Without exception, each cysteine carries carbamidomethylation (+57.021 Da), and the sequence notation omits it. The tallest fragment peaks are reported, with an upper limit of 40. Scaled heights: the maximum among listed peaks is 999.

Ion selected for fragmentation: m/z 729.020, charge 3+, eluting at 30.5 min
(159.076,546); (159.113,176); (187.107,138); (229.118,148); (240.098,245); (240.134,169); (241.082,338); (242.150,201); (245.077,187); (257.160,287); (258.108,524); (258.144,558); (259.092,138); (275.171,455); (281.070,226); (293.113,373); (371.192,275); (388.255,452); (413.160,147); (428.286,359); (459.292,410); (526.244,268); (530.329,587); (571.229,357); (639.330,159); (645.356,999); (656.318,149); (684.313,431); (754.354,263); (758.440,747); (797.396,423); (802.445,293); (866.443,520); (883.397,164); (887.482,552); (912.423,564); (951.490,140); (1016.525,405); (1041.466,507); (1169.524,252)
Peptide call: SAGSMHLLDEQEELDAALQK, secure, 99%
Mods: none
Chemical formula: C91H149N25O35S
Calculated mass: 2184.0369 Da
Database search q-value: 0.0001
Order taken from the database: S1-A2, G3-H6, Q19-K20
What each peak is: 275.17 y2, 388.26 y3, 459.29 y4, 530.33 y5, 645.36 y6, 758.44 y7, 887.48 y8, 1016.53 y9, 159.08 b2, 571.23 b6, 684.31 b7, 797.40 b8, 912.42 b9, 1041.47 b10, 1169.52 b11, 257.16 y2-H2O, 258.14 y2-NH3, 656.32 a7, 229.12 int LD, 240.10 int EQ-H2O, 241.08 int EE-H2O, 242.15 int LQ, 245.08 int DE, 258.11 int EQ, 259.09 int EE, 371.19 int LDAA, 413.16 int GSMH

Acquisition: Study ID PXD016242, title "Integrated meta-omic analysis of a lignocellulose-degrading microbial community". Sample conditions: organism: SEM1b microbial consortium (Ruminiclostridium thermocellum, Coprothermobacter proteolyticus, Methanothermobacter thermautotrophicus and others); material: cells from culture; medium: spruce cellulose medium; time: 13 h. Proteolytic enzyme: trypsin. How were the spectra acquired? On Q Exactive, using HCD.